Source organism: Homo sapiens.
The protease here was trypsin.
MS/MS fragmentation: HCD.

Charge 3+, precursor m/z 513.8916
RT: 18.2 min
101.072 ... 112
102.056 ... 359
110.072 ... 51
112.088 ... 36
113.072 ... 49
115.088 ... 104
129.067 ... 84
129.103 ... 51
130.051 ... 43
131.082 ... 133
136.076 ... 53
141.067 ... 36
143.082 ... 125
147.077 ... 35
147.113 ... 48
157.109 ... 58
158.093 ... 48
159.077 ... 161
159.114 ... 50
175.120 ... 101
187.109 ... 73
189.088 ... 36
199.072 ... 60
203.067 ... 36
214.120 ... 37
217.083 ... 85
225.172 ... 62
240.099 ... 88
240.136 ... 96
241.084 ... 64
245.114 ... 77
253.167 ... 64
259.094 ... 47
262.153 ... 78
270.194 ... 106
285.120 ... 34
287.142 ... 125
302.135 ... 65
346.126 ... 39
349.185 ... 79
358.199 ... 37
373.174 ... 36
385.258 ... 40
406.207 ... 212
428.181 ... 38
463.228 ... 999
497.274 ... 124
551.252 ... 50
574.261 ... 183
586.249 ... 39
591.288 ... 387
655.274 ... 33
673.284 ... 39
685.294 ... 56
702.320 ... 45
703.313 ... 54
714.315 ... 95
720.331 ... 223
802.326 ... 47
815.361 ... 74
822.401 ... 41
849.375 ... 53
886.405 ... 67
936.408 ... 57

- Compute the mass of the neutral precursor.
  Neutral mass = 3 × (m/z − 1.00728) = 1538.653 Da.

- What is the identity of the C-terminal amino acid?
  Arginine [R].

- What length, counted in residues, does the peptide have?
  16 amino acid residues.

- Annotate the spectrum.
  101.072 is imm. Q; 102.056 is imm. E; 112.088 is imm. R-NH3; 131.082 is a2; 141.067 is b2-H2O; 157.109 is y1-H2O; 158.093 is y1-NH3; 159.077 is b2; 159.114 is int SV-CO; 175.120 is y1; 187.109 is int SV; 189.088 is int SE-CO; 199.072 is int SE-H2O; 203.067 is int DS; 217.083 is int SE; 240.136 is b3-H2O; 241.084 is int EE-H2O; 259.094 is int EE; 262.153 is y2; 287.142 is y6-H2O^2; 302.135 is int SVD; 346.126 is int SEE; 349.185 is y3; 373.174 is b4; 406.207 is y4; 428.181 is y13^3; 463.228 is y5; 574.261 is y6-NH3; 586.249 is b7-H2O; 591.288 is y6; 673.284 is b8-H2O; 702.320 is y7-H2O; 720.331 is y7; 802.326 is b9-H2O; 849.375 is y8; 936.408 is y9

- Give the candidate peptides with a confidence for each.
  1. ASVDSGSSEEQGGSSR: near certain, 99%